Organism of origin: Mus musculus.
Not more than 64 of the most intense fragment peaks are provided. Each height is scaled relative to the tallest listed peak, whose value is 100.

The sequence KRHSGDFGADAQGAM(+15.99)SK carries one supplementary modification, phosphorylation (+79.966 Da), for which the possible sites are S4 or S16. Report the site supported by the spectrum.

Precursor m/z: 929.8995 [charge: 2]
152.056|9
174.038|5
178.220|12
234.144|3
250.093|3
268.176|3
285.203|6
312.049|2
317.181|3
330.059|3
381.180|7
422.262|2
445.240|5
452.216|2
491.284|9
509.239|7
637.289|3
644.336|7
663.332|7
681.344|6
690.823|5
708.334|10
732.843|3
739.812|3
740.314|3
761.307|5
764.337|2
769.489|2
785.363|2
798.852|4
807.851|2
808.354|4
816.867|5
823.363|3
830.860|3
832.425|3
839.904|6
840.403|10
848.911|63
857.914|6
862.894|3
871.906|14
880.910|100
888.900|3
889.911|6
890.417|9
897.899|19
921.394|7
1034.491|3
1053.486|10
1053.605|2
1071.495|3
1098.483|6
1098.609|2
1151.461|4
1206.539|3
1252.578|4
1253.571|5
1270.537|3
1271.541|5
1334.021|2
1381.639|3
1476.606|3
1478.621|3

The observation of y3 at 381.180, y5 at 509.239 and y7 at 708.334 is consistent with S4 and inconsistent with S16. S4 carries the modification: KRHS(+79.97)GDFGADAQGAM(+15.99)SK.

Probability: 99%
Peak identities:
mz,ion
234.144,y2
268.176,b2-NH3
285.203,b2
317.181,y3-CH4SO
381.180,y3
422.262,b3
445.240,y5-CH4SO
452.216,y4
491.284,b4-H3PO4
509.239,y5
644.336,y7-CH4SO
663.332,b6-H3PO4
690.823,b14-H3PO4²⁺
708.334,y7
739.812,b14²⁺
740.314,b14²⁺+i
761.307,b6
764.337,b15-H3PO4²⁺
807.851,b16-H3PO4²⁺
808.354,b16-H3PO4²⁺+i
816.867,y16-H3PO4²⁺
823.363,y8
880.910,prec-H3PO4²⁺
897.899,prec-CH4SO²⁺
1034.491,y11-CH4SO
1053.486,b10-H3PO4
1098.483,y11
1151.461,b10
1206.539,y13-CH4SO
1252.578,b12-H3PO4
1253.571,b12-H3PO4+i
1270.537,y13
1476.606,y15-H3PO4
1478.621,b14